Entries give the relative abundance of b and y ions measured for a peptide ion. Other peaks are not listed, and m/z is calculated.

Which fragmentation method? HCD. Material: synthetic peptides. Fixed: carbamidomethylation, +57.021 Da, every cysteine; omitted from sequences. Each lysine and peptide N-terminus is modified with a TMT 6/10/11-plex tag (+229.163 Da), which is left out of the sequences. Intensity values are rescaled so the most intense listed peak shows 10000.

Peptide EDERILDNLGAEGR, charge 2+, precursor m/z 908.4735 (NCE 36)
175.119:2000 [y1]; 232.140:4900 [y2]; 359.213:800 [b1]; 361.183:300 [y3]; 432.220:300 [y4]; 474.240:3799 [b2]; 489.242:700 [y5]; 550.793:1100 [b7++];
602.326:700 [y6]; 603.282:800 [b3]; 607.336:1700 [y11++]; 664.356:300 [b9++]; 671.857:7700 [y12++]; 692.867:600 [b10++]; 716.369:10000 [y7]; 728.386:600 [b11++];
729.371:1600 [y13++]; 759.383:900 [b4]; 792.907:1100 [b12++]; 821.418:1000 [b13++]; 831.396:1500 [y8]; 872.468:300 [b5]; 944.480:1200 [y9]; 985.552:500 [b6];
1057.564:1400 [y10]; 1100.578:6201 [b7]; 1213.665:200 [y11]; 1214.621:500 [b8]; 1327.706:300 [b9]; 1342.707:500 [y12]; 1384.727:200 [b10]; 1455.764:200 [b11];
1457.734:200 [y13]; 1584.807:800 [b12]; 1641.828:700 [b13]

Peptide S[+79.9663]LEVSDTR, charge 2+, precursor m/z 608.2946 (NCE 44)
175.119:1899 [y1]; 276.167:10000 [y2]; 397.169:400 [b1]; 478.226:100 [y4]; 577.294:300 [y5]; 639.295:300 [b3]; 706.337:100 [y6]; 819.421:100 [y7]

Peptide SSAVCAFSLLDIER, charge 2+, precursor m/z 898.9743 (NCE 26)
175.119:5498 [y1]; 304.162:600 [y2]; 317.202:2600 [b1]; 404.234:1600 [b2]; 417.246:10000 [y3]; 475.271:3101 [b3]; 532.273:1100 [y4]; 574.340:4099 [b4];
645.357:600 [y5]; 734.370:1700 [b5]; 758.441:500 [y6]; 805.408:1899 [b6]; 845.473:1400 [y7]; 952.476:2100 [b7]; 992.541:1300 [y8]; 1039.508:1000 [b8];
1063.578:1200 [y9]; 1152.592:1000 [b9]; 1223.609:2500 [y10]; 1265.676:900 [b10]; 1322.677:1200 [y11]; 1380.703:4600 [b11]; 1393.714:800 [y12]; 1480.746:1100 [y13];
1493.787:500 [b12]; 1622.830:1400 [b13]

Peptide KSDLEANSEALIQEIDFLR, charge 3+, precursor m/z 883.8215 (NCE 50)
175.119:3501 [y1]; 288.203:500 [y2]; 294.218:300 [b1++]; 337.734:300 [b2++]; 395.247:10000 [b3++]; 435.271:3301 [y3]; 451.789:1000 [b4++]; 516.310:3999 [b5++];
550.298:400 [y4]; 551.829:1400 [b6++]; 587.428:600 [b1]; 608.851:1801 [b7++]; 609.348:1000 [y10++]; 652.367:600 [b8++]; 663.382:600 [y5]; 674.460:200 [b2];
716.888:400 [b9++]; 717.385:200 [y12++]; 752.406:100 [b10++]; 789.487:2200 [b3]; 792.425:300 [y6]; 902.571:300 [b4]; 920.484:300 [y7]; 1031.614:800 [b5];
1033.568:300 [y8]; 1102.651:300 [b6]; 1146.652:200 [y9]; 1216.694:200 [b7]; 1217.689:300 [y10]

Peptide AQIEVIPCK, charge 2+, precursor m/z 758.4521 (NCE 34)
301.207:2700 [b1]; 376.276:1899 [y1]; 429.266:3601 [b2]; 536.306:500 [y2]; 542.350:1500 [b3]; 633.359:10000 [y3]; 671.393:3401 [b4]; 746.443:1600 [y4];
770.461:3799 [b5]; 845.512:600 [y5]; 883.545:2700 [b6]; 974.554:600 [y6]; 1087.638:300 [y7]; 1215.697:100 [y8]